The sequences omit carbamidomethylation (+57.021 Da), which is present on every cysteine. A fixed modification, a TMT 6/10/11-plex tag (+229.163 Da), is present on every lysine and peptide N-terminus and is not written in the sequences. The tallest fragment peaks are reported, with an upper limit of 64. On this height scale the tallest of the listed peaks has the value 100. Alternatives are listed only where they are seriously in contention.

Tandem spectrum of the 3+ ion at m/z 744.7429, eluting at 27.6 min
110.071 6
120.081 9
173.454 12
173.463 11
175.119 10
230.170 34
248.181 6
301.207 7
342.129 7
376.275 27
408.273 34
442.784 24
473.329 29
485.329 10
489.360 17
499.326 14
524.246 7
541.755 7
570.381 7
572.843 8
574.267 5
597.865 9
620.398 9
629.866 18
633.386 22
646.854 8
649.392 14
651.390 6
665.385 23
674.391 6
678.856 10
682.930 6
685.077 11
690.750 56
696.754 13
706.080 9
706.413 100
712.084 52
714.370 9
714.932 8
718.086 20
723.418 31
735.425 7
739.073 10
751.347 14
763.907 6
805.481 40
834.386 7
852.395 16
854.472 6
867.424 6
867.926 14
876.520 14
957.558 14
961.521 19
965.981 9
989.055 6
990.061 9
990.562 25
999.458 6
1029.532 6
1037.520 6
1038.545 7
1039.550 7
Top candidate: KIDS(ph)LM(ox)NAVGCLK - very high
Mods: phosphorylation on S4 and oxidation on M6
Theoretical neutral mass: 2231.2027 Da
Mass error: +1.8 ppm
Explained intensity: 49%
Protein match: Outer dense fiber protein 2 (ODF2, Q5BJF6)
Observed mass: 2231.207 Da
Residues whose order the peaks leave open: K1-D3, S4-M6
Interpreted peaks: 230.170 cleaved tag, 376.275 y1, 408.273 b3++, 442.784 b4-H3PO4++, 489.360 y2, 499.326 b5-H3PO4++, 572.843 b6-H3PO4++, 629.866 b7-H3PO4++, 649.392 y3, 665.385 b8-H3PO4++, 678.856 b7++, 706.413 y4, 712.084 precursor-H3PO4+++, 714.370 b8++, 739.073 precursor-NH3+++, 763.907 b9++, 805.481 y5, 876.520 y6, 990.562 y7

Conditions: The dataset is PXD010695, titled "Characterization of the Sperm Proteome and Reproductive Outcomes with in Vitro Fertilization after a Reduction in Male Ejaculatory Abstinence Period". The sample was sourced from Homo sapiens. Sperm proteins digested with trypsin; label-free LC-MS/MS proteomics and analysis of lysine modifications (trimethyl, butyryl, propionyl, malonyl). The protease here was trypsin. MS/MS on Orbitrap Fusion, fragmentation by HCD.